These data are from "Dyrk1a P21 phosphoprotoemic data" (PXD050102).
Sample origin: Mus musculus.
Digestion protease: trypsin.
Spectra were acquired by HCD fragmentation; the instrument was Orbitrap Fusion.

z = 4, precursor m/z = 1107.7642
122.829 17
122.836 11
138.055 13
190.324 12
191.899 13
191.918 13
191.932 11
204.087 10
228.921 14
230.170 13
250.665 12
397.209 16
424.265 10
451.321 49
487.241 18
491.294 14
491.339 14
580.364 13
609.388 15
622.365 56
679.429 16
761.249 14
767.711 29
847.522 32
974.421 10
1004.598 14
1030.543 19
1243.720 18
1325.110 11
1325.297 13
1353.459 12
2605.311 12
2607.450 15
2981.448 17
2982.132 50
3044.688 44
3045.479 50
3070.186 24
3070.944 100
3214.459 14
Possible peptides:
* (+304.21)-GHDLS(+79.97)PLAS(+79.97)DILTNTSGSM(+15.99)DEGDDYLPPTTPAVEK(+304.21), probability 15%
* (+304.21)-GHDLS(+79.97)PLASDILTNTS(+79.97)GSM(+15.99)DEGDDYLPPTTPAVEK(+304.21), probability 10%
* (+304.21)-GHDLS(+79.97)PLASDILTNTSGS(+79.97)M(+15.99)DEGDDYLPPTTPAVEK(+304.21), probability 10%
* (+304.21)-GHDLS(+79.97)PLASDILTNT(+79.97)SGSM(+15.99)DEGDDYLPPTTPAVEK(+304.21), probability 5%
The site of the modification is ambiguous.
Peak annotations (top candidate):
int(PPTT) 397.209
y5 2+ 424.265
y1 451.321
y2 580.364
y9 2+ 622.365
y3 679.429
y5 847.522
y9 1243.720